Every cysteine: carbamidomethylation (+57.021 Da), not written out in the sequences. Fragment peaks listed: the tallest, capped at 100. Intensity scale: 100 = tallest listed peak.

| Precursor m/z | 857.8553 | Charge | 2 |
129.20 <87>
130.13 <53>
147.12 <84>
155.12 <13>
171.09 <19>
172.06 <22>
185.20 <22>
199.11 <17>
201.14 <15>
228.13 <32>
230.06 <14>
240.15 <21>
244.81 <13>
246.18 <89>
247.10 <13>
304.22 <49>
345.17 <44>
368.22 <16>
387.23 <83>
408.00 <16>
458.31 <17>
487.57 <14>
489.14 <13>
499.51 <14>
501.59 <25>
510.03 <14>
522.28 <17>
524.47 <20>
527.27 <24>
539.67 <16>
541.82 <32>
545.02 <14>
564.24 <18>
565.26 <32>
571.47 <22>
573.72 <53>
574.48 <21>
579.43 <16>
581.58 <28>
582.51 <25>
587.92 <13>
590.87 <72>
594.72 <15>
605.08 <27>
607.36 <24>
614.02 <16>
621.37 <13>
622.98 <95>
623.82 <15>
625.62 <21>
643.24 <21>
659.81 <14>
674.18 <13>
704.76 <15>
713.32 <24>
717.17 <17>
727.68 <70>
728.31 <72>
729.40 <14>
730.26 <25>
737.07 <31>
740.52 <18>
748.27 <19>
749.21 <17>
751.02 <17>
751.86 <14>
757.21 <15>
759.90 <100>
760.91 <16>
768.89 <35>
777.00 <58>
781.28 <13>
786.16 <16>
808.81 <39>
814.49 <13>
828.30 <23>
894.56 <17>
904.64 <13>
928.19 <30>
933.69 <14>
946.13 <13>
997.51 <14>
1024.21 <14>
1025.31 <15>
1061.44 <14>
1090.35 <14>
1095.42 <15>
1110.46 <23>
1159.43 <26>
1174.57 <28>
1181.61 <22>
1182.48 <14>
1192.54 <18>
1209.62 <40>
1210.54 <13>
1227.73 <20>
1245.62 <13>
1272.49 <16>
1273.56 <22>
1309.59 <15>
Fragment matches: y1 +K 147.12, y2 +V 246.18, y3 +V 345.17, y4 +I 458.31, y6 +DS(ph) 740.52, b2 +RF 304.22, b5 +T(ph)NN 713.32, b6 +D 828.30, b8 +M(ox)D 1090.35, y2-H2O 228.13, y5-H3PO4 527.27, b3-H3PO4 387.23, b6-H3PO4 730.26, b9-H3PO4 1159.43, b10-H3PO4 1272.49, a1 129.20, precursor-H3PO4^2 808.81
Peptide: RFT(ph)NNDM(ox)DS(ph)IVVK
Probability correct: 0.99
Modified residues: phosphorylation on T3, oxidation on M7 and phosphorylation on S9 | Mass error: +7.3 ppm | Intensity explained: 26% | Bond coverage: 9 of 12 | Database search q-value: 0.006 | Measured neutral mass: 1713.696 Da

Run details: Taxon: Saccharomyces cerevisiae. Digestion: trypsin. Data acquired on Orbitrap Fusion Lumos. Fragment tolerance: 0.5 m/z.